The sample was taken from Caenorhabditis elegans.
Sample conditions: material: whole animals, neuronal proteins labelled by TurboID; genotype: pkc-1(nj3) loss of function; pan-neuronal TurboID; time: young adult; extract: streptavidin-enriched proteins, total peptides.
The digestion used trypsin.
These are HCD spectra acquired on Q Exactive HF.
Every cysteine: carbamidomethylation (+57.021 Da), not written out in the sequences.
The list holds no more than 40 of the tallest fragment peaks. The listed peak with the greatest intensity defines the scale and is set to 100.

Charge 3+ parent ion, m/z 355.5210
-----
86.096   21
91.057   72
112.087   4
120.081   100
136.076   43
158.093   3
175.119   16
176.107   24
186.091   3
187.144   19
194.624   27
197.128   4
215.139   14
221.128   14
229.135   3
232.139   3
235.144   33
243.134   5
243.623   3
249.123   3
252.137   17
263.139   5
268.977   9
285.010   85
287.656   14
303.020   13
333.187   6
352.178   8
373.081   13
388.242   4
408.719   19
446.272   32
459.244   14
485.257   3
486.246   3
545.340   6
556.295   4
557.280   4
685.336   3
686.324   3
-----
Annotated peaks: 86.096 (imm. L/I); 112.087 (imm. R-NH3); 120.081 (imm. F); 158.093 (y(1)-NH3); 175.119 (y(1)); 187.144 (TL-CO internal); 194.624 (y(3) 2+); 197.128 (TL-H2O internal); 215.139 (TL internal); 221.128 (a(2)); 243.134 (LE internal); 243.623 (y(4)-NH3 2+); 249.123 (b(2)); 252.137 (y(4) 2+); 287.656 (y(5) 2+); 352.178 (y(6) 2+); 388.242 (y(3)); 408.719 (y(7) 2+); 459.244 (y(8) 2+); 485.257 (y(4)-H2O); 486.246 (y(4)-NH3); 557.280 (y(5)-NH3); 685.336 (y(6)-H2O); 686.324 (y(6)-NH3)
Sequences that fit:
  FTLEAN[+0.9840]GRR [0.99]
Modifications: deamidation on N6 | Formula: C45H73N15O15 | Calculated mass: 1063.5411 Da | Cleavages seen: 7 of 8 | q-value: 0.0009 | Precursor neutral mass: 1063.541 Da | Stretches of unproven order: G7-R8